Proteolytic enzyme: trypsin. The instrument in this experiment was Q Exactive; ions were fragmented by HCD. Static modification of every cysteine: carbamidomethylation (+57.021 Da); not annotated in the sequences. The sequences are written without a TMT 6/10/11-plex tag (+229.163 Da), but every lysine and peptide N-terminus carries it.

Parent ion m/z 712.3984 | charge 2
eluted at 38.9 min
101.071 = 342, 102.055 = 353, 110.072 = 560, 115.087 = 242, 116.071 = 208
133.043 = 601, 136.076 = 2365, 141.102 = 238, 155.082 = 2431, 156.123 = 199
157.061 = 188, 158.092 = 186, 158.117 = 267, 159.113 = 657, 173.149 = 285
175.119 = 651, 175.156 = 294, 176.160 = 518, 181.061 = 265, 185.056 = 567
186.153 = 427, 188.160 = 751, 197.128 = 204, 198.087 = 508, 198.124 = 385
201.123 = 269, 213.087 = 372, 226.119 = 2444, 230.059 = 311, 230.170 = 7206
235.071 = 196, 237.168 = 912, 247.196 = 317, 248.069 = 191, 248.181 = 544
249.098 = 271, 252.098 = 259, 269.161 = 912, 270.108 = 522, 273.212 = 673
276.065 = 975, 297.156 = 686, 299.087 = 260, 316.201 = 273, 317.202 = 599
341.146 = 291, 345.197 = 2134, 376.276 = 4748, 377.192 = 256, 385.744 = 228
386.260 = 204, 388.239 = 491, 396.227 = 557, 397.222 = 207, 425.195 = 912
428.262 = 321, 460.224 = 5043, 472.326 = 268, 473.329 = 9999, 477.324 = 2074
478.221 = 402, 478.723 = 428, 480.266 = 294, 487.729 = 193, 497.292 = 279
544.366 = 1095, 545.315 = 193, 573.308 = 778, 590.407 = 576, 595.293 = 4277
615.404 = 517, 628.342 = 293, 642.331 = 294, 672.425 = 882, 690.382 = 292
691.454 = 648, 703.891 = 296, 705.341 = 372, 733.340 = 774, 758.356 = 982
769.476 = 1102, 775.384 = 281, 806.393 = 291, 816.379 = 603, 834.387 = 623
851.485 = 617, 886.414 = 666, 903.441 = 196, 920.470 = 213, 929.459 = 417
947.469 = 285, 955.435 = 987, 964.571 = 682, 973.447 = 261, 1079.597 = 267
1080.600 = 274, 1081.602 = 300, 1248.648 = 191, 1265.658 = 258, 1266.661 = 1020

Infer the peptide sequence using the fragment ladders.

Neutral precursor mass: 1422.782 Da, from m/z 712.3984 at charge 2+.

For the y series, read from the C-terminus and start from water plus a proton (19.018):
y1 376.276: +357.258 = K(+229.16)
y2 477.324: +101.048 = T
y3 590.407: +113.083 = L/I
y4 691.454: +101.047 = T
y5 851.485: +160.031 = C(+57.02)
y6 964.571: +113.086 = L/I
y7 1079.597: +115.026 = D
Subtract the last y ion from the whole peptide (MH+): 344.19 = D with the terminal +229.16

b ladder (N-terminus first), start = proton (1.007):
b1 345.197: +344.190 = D with the terminal +229.16
b2 460.224: +115.027 = D
b3 573.308: +113.084 = L/I
b4 733.340: +160.032 = C(+57.02)
b5 834.387: +101.047 = T
b6 947.469: +113.082 = L/I
From the last b ion up to MH+ less water: 458.31 = perhaps K(+229.16) + T (order unknown)

Sequence matched: DDICTITK (theoretical mass 1422.779 Da). Caveat: nothing in these steps tells L from I.

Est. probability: 0.99
Peak identities: 133.043 Imm-C(cam), 230.170 whole tag, 317.202 a1, 345.197 b1, 376.276 y1, 460.224 b2, 477.324 y2, 545.315 a3, 573.308 b3, 590.407 y3, 691.454 y4, 705.341 a4, 733.340 b4, 806.393 a5, 816.379 b5-H2O, 834.387 b5, 851.485 y5, 929.459 b6-H2O, 947.469 b6, 964.571 y6, 1079.597 y7, 1080.600 y7 isotope, 1081.602 y7 2nd isotope